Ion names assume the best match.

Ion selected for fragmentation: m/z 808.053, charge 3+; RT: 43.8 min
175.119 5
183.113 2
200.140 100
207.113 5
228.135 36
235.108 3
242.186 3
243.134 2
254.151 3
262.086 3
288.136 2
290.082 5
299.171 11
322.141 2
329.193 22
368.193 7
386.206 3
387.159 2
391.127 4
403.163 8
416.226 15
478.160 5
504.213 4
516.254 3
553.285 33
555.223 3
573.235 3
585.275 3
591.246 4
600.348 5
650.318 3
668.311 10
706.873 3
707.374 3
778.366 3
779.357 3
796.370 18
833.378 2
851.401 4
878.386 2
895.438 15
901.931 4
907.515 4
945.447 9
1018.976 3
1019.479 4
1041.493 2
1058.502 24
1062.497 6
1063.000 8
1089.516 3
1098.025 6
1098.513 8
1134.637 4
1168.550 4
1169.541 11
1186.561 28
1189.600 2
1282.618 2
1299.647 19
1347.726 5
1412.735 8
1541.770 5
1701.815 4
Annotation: 175.12 y1 | 200.14 a2 | 207.11 internal-SF-28 | 228.14 b2 | 235.11 internal-SF | 243.13 internal-EL | 262.09 internal-TC(+57.02) | 290.08 internal-C(+57.02)E | 299.17 b3 | 322.14 internal-SFS | 329.19 y3 | 368.19 b4-18 | 386.21 b4 | 391.13 internal-TC(+57.02)E | 403.16 internal-C(+57.02)EL | 416.23 y4 | 478.16 internal-STC(+57.02)E | 504.21 internal-TC(+57.02)EL | 553.29 y5 | 585.28 y10-17(2+) | 668.31 y6 | 706.87 y12(2+) | 707.37 y12(2+) iso1 | 778.37 y7-18 | 796.37 y7 | 851.40 y14(2+) | 895.44 y8 | 901.93 y15(2+) | 945.45 y16(2+) | 1018.98 y17(2+) | 1019.48 y17(2+) iso1 | 1058.50 y9 | 1062.50 y18(2+) | 1063.00 y18(2+) iso1 | 1168.55 y10-18 | 1169.54 y10-17 | 1186.56 y10 | 1282.62 y11-17 | 1299.65 y11 | 1412.74 y12 | 1541.77 y13 | 1701.82 y14
Leading candidate: (+57.02)-GLASFSTC(+57.02)ELIQYVQDHSPGR - 70%

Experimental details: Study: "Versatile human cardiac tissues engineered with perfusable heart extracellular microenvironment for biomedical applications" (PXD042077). Species of origin: Sus scrofa domesticus. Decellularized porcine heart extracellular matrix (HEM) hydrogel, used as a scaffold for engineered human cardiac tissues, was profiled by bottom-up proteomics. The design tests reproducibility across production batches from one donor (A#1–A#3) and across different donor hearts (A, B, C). Recorded for this sample: material: decellularized heart extracellular matrix hydrogel. Digest: trypsin. Mass spectrometer: Q Exactive HF. Fragmentation method: HCD.